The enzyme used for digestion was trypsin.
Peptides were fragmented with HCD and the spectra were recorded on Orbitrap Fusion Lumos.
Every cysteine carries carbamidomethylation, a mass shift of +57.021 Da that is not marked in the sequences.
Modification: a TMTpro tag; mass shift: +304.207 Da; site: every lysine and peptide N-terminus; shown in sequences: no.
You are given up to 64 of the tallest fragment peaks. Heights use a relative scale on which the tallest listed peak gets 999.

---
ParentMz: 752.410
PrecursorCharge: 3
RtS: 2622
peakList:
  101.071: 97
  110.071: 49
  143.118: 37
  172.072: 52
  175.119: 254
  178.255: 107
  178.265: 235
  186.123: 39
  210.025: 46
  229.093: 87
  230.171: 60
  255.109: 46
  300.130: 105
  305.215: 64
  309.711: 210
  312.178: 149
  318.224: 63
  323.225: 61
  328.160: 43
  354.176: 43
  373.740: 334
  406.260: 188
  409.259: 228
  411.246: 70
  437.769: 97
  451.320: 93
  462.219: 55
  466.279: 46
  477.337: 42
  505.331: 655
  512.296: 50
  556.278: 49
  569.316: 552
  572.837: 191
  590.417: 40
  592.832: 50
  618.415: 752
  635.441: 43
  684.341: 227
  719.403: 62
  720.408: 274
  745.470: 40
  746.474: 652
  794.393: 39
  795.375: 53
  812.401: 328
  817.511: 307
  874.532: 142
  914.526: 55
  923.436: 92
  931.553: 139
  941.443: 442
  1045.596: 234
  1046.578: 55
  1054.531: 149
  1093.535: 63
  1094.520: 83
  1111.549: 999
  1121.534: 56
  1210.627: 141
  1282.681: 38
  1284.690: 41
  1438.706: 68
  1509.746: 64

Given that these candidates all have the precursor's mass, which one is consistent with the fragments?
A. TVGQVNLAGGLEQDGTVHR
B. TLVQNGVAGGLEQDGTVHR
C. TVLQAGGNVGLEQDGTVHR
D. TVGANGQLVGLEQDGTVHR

Answer: C

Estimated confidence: high, 99%
Identified fragments:
- 101.071: imm(Q)
- 110.071: imm(H)
- 172.072: internal GN
- 175.119: y1
- 229.093: internal GGN
- 300.130: internal AGGN
- 305.215: whole tag
- 312.178: y2
- 328.160: internal GGNV
- 406.260: b1
- 411.246: y3
- 462.219: y8-H2O++
- 477.337: a2
- 505.331: b2
- 512.296: y4
- 556.278: y10++
- 569.316: y5
- 590.417: a3
- 618.415: b3
- 684.341: y6
- 746.474: b4
- 794.393: y7-H2O
- 795.375: y7-NH3
- 812.401: y7
- 817.511: b5
- 874.532: b6
- 914.526: b7-NH3
- 923.436: y8-H2O
- 931.553: b7
- 941.443: y8
- 1045.596: b8
- 1054.531: y9
- 1093.535: y10-H2O
- 1094.520: y10-NH3
- 1111.549: y10
- 1210.627: y11
- 1438.706: y14
- 1509.746: y15